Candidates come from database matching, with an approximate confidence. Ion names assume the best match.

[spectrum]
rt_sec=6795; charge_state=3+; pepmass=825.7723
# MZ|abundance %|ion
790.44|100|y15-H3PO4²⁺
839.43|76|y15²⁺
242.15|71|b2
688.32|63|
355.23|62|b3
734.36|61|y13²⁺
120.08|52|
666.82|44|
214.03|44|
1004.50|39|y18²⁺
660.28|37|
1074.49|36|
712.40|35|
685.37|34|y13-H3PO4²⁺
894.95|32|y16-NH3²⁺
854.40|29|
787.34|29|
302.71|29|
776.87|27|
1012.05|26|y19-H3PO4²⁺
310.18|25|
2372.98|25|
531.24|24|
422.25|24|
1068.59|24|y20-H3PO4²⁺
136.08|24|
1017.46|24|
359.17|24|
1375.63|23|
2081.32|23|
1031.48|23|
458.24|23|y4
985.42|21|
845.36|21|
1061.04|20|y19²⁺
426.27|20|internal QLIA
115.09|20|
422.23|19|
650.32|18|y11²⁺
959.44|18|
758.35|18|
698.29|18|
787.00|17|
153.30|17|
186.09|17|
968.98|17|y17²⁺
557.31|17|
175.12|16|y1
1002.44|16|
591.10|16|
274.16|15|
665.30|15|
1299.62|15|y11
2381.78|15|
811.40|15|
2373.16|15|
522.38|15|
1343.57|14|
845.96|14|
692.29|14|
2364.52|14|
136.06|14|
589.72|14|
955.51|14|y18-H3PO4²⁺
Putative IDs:
  IQLIAMQPIPAPPVQRPS(ph)PADR [0.90]
PTMs: phosphorylation on S18; Elemental formula: C107H180N31O32PS; Mass error: +3.3 ppm; Intensity explained: 38%; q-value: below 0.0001; Source protein: UPF0606 protein KIAA1549 (KIAA1549, Q9HCM3); Location: 1486-1507; Species: Homo sapiens; Observed mass: 2474.295 Da

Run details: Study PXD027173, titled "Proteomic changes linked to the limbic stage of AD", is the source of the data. Sample: Homo sapiens. Sample conditions: material: brain tissue, perirhinal cortex; clinical group: Alzheimer's disease (Braak stage III-IV); extract: Fe(III)-IMAC phosphopeptide enrichment. Enzyme: trypsin. Fragmentation was carried out by HCD, with Q Exactive HF as the instrument.